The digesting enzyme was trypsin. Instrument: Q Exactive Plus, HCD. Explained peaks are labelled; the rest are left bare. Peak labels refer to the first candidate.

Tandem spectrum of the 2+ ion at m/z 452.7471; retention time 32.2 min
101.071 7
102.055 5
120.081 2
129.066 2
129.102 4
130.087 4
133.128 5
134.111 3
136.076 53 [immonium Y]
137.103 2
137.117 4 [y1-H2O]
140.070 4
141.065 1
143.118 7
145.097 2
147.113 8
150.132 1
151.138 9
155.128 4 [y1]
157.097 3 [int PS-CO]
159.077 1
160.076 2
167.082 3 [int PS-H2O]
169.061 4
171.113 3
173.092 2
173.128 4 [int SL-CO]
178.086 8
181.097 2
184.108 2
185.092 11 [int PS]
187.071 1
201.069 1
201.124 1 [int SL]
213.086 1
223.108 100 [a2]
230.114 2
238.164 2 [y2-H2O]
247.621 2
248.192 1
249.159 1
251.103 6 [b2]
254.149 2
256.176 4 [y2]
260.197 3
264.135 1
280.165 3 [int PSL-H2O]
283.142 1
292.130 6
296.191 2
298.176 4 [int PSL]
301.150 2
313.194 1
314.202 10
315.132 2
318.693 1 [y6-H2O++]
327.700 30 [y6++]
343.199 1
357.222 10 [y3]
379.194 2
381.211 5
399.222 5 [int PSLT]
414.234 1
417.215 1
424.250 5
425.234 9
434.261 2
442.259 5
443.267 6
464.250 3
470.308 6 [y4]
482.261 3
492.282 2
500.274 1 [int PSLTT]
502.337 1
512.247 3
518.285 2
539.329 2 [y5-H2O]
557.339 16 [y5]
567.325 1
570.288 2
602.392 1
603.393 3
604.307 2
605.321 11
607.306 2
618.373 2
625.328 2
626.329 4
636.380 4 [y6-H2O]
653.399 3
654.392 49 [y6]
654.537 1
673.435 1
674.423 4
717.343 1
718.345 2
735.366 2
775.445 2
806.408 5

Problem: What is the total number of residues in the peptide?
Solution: The peptide has 8 residues.

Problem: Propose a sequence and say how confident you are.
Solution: SYPSLTTK(+8)
Conf.: 0.99
Close rivals: n/a